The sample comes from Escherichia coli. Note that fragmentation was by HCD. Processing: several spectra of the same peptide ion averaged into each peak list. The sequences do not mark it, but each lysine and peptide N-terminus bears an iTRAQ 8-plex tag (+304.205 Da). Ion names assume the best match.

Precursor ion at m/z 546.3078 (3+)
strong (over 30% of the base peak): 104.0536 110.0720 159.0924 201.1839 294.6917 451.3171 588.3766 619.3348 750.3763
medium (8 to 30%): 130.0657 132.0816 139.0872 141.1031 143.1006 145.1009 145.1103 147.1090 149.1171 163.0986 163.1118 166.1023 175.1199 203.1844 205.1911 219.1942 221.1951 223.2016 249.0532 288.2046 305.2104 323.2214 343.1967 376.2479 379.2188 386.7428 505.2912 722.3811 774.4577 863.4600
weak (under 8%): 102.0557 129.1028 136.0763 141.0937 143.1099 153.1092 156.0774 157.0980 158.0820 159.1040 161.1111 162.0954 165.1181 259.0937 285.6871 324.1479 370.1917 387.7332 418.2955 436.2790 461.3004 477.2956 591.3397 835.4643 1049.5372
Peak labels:
m/z 110.0720: Imm-H
m/z 159.0924: Imm-W
m/z 619.3348: b3
m/z 451.3171: y1
m/z 750.3763: b4
m/z 294.6917: y2(2+)
m/z 104.0536: Imm-M
m/z 588.3766: y2
m/z 863.4600: b5
m/z 376.2479: b1
m/z 505.2912: b2
m/z 305.2104: tag ion
m/z 722.3811: a4
m/z 774.4577: y3
m/z 379.2188: y3-NH3(2+)
m/z 387.7332: y3(2+)
m/z 477.2956: a2
m/z 835.4643: a5
m/z 324.1479: internal-WH
m/z 102.0557: Imm-E
m/z 591.3397: a3
m/z 1049.5372: b6
Sequence: AENMLWHK
Estimated probability: 0.99
Also possible: nothing close
Mods: only the fixed ones | Molecular formula: C60[13C]14H117N19[15N]2O18S | Matched intensity: 59% | Order taken from the database: none